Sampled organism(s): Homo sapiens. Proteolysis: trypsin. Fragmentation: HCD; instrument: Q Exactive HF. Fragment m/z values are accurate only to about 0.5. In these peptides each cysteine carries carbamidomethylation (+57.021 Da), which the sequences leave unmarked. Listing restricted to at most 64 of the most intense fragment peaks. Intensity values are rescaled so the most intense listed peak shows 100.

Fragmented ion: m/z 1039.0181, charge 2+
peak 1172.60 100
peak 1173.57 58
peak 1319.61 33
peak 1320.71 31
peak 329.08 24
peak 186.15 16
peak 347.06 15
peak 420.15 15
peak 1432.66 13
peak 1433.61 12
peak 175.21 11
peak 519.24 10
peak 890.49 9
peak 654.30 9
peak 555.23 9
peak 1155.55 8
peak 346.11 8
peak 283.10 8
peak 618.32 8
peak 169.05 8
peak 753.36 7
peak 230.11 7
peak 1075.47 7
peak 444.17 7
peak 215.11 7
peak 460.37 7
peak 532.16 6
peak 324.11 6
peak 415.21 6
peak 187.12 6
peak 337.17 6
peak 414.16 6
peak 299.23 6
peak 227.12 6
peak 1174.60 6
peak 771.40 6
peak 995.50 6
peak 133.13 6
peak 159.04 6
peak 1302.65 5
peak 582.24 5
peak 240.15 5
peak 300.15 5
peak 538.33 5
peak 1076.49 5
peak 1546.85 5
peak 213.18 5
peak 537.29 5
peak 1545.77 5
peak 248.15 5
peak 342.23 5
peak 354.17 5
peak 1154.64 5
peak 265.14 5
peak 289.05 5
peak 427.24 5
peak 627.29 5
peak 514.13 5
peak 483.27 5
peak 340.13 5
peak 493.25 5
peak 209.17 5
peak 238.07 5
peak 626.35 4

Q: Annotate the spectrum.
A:
y1+	175.21
y4+	420.15
y5+	519.24
y6+	618.32
y9+	890.49
y11+	1075.47
y11++	538.33
y12+	1172.60
y13+	1319.61
y14+	1432.66
y15+	1545.77
b2+	186.15
b3+	346.11
b5+	532.16
y2-NH3+	215.11
y12-H2O+	1154.64
y12-NH3+	1155.55
y13-NH3+	1302.65
b2-NH3+	169.05
b3-NH3+	329.08
b4-H2O+	415.21
b5-H2O+	514.13
b6-H2O+	627.29
y11+ isotope	1076.49
y12+ isotope	1173.57
y13+ isotope	1320.71
y14+ isotope	1433.61
y15+ isotope	1546.85

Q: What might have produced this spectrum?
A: GQCSVLLFPGQGSQVVGMGR
Chance of being right: 99%

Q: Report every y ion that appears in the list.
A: y1, y4, y5, y6, y9, y11, y12, y13, y14 and y15.

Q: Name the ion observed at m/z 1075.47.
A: Peak at m/z 1075.47, assigned y11+: the last 11 residues (GQGSQVVGMGR), charge 1+.

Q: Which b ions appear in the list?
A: b2, b3 and b5.

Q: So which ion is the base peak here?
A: mz=1172.60; ion=y12+; description=the last 12 residues (PGQGSQVVGMGR), charge 1+